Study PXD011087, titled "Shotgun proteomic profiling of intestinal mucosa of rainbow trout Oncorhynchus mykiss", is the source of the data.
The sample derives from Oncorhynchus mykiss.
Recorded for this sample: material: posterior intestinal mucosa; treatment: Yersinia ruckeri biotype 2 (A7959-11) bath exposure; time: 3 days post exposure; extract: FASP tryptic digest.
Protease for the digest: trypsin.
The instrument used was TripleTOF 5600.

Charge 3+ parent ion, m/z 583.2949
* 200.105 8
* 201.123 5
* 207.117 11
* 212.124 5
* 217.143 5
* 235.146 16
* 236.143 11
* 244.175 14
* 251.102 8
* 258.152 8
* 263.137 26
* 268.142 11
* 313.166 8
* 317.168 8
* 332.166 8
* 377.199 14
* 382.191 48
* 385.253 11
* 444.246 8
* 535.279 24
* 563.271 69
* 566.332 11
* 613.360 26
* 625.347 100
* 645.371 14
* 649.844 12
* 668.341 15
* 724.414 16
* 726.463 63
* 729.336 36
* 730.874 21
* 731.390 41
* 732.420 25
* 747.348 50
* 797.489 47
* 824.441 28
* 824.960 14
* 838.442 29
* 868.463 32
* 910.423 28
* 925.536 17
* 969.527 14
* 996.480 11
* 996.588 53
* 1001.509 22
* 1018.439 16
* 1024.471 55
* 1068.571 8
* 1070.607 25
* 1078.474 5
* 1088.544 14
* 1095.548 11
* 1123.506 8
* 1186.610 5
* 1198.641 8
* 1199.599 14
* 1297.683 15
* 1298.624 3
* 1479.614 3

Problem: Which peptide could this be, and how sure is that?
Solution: RGYWPSYNVPFHPK (almost certain)

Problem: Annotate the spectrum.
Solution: 625.347 y5 | 724.414 y6 | 838.442 y7 | 1001.509 y8 | 1088.544 y9 | 377.199 b3 | 563.271 b4 | 747.348 b6 | 910.423 b7 | 1024.471 b8 | 729.336 b6-H2O | 535.279 a4

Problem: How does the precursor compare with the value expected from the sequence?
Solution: -0.1 ppm, based on a calculated m/z of 583.2950.

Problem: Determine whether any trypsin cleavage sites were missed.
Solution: 1 found, after R1.